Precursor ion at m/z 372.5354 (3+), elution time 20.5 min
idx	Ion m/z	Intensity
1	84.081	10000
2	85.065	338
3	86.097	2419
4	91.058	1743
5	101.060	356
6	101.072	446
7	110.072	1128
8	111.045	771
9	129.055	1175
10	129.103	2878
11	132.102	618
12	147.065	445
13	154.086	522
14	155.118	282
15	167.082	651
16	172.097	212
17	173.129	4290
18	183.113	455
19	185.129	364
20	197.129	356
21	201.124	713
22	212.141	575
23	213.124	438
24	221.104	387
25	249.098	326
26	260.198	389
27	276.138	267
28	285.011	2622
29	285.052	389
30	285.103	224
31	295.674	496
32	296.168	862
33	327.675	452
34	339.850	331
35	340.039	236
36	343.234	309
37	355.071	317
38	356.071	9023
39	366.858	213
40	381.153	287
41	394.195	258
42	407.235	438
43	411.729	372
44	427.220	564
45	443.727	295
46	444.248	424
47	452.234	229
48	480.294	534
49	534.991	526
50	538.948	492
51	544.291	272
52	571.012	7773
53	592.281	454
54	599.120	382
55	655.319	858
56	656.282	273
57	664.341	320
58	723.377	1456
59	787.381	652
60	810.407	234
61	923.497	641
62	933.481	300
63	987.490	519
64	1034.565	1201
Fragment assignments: 84.081 imm(K-NH3); 86.097 imm(L/I); 723.377 y6-CH4SO; 110.072 imm(H); 655.319 y5-NH3; 787.381 y6; 923.497 y8-CH4SO; 132.102 y1; 212.141 b2-H2O; 427.220 b4-NH3; 480.294 y4-CH4SO; 987.490 y8; 101.072 imm(Q); 407.235 y3; 213.124 b2-NH3; 444.248 b4; 260.198 y2; 411.729 y7-CH4SO^2; 343.234 y3-CH4SO; 443.727 y7^2; 544.291 y4; 394.195 y6^2; 366.858 p-NH3^3
Candidate sequences:
#1 KTVDQHM[Oxidation]KL, fairly confident
PTMs: oxidation on M7
Elemental formula: C47H82N14O15S
Precursor error: +3.5 ppm
Share of listed intensity explained: 35%
From protein: Transcriptional regulator QRICH1 (QRICH1, Q2TAL8)
Position in protein: 637-645
Species: Homo sapiens
Measured neutral mass: 1114.584 Da

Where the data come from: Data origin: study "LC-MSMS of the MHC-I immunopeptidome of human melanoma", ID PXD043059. Sample organism: Homo sapiens. Recorded for this sample: extract: MHC class I immunoprecipitated peptides. Digestion enzyme: none used. Instrument | orbitrap.